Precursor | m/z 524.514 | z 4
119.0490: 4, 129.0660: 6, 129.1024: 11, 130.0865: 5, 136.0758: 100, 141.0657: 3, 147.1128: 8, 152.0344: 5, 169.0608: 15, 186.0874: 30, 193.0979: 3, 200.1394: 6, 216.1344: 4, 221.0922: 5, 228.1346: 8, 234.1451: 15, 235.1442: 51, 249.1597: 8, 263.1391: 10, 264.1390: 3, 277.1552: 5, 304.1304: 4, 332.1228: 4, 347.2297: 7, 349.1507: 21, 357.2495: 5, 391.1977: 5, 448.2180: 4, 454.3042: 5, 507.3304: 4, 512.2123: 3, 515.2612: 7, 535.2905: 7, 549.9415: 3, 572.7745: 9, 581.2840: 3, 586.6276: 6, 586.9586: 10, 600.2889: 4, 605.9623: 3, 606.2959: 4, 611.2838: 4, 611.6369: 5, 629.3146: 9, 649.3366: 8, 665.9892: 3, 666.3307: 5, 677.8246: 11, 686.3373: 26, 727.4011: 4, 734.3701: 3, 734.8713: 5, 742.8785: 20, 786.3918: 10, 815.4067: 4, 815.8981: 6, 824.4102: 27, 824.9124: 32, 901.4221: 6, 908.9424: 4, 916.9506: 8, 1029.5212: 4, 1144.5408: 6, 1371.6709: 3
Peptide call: VYGQYLNLDKDHNGMLSK (99%)
Intensity explained: 84%; Bond coverage: 15 of 17; Species: Homo sapiens; Measured neutral mass: 2094.027 Da; Residues whose order the peaks leave open: G3-Q4, G14-M15
What each peak is: y1+ +K (147.1128); y2+ +S (234.1451); y3+ +L (347.2297); y5+ +GM (535.2905); y6+ +N (649.3366); y7+ +H (786.3918); y8+ +D (901.4221); y9+ +K (1029.5212); y9++ (515.2612); y10+ +D (1144.5408); y10++ (572.7745); y11++ +L (629.3146); y12+ +N (1371.6709); y12++ (686.3373); y13++ +L (742.8785); y14++ +Y (824.4102); y14+++ (549.9415); y16++ +GQ (916.9506); y16+++ (611.6369); y17+++ +Y (665.9892); b2+ +VY (263.1391); b4+ +GQ (448.2180); b5+ +Y (611.2838); y1-H2O+ (129.1024); y1-NH3+ (130.0865); y2-H2O+ (216.1344); y12-NH3++ (677.8246); y13-NH3++ (734.3701); y14-H2O++ (815.4067); y14-NH3++ (815.8981); a2+ (235.1442); GQ internal (186.0874); YG-CO internal (193.0979); LN-CO internal (200.1394); YG internal (221.0922); LN internal (228.1346); YL-CO internal (249.1597); YL internal (277.1552); YGQ internal (349.1507); YLN internal (391.1977); YGQY internal (512.2123); imm. Y (136.0758); y13-NH3++ isotope (734.8713); y14++ isotope (824.9124)

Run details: The sample comes from Homo sapiens. Digestion protease: trypsin. Acquired with HCD fragmentation.